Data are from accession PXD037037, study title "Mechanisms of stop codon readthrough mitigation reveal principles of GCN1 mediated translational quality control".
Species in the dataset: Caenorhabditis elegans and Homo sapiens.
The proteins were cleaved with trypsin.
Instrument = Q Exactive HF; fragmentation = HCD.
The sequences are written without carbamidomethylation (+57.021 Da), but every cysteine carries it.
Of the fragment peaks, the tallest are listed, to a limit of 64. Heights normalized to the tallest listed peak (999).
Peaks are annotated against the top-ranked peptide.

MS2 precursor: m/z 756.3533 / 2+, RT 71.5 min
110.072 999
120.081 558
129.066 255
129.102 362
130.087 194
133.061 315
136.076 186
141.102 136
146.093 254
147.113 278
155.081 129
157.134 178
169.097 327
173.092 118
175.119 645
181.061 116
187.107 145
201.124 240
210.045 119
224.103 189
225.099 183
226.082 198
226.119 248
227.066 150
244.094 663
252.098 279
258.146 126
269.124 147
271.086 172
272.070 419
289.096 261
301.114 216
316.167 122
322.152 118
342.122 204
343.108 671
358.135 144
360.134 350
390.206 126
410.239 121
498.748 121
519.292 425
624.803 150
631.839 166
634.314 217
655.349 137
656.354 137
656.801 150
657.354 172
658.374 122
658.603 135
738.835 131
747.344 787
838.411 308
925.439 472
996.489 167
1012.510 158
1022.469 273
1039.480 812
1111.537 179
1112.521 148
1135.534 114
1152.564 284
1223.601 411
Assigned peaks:
120.081: imm. F
175.119: y1
271.086: b2-H2O
272.070: b2-NH3
289.096: b2
342.122: b3-H2O
343.108: b3-NH3
360.134: b3
519.292: y5
634.314: y6
747.344: precursor-H2O²⁺
838.411: y8
925.439: y9
1039.480: y10
1135.534: y11-NH3
1152.564: y11
1223.601: y12
Interpretation: QCAINSGFDTSGVR 99%
Mass error: +5.7 ppm
Share of listed intensity explained: 42%
Source protein: DB domain-containing protein (CELE_F55H12.4, P90889)
Residues: 171-184
Species: Caenorhabditis elegans